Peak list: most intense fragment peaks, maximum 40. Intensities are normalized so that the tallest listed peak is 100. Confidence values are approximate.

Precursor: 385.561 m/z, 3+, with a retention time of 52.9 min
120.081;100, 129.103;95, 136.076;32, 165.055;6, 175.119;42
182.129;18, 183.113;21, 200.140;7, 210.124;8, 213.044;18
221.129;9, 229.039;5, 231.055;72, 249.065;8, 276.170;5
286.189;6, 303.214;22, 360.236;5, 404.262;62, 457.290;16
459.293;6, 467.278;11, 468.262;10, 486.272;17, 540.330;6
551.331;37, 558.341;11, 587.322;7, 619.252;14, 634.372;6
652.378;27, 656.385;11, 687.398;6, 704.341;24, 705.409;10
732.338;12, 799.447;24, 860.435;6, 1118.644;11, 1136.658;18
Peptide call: QVKFTFTKR [99%]
PTMs: none | Formula: C54H87N15O13 | Backbone bonds with an ion: 6 of 8 | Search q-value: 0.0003 | From protein: Zinc finger FYVE domain-containing protein 16 (ZFYVE16, Q7Z3T8) | Protein's organism: Homo sapiens
Identified fragments:
y1 +R 175.119
y2 +K 303.214
y3 +T 404.262
y4 +F 551.331
y4 2+ 276.170
y5 +T 652.378
y6 +F 799.447
y2-NH3 286.189
y5-H2O 634.372
b2-H2O 210.124
b4-NH3 486.272
b5-NH3 587.322
a2 200.140
F immonium 120.081

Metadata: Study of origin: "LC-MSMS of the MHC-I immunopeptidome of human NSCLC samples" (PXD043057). Sample: Homo sapiens. Recorded for this sample: material: lung tumor tissue; clinical group: non-small cell lung carcinoma; extract: MHC class I immunoprecipitation (W6/32), eluted peptides. Digestion enzyme: none used. Spectra from orbitrap.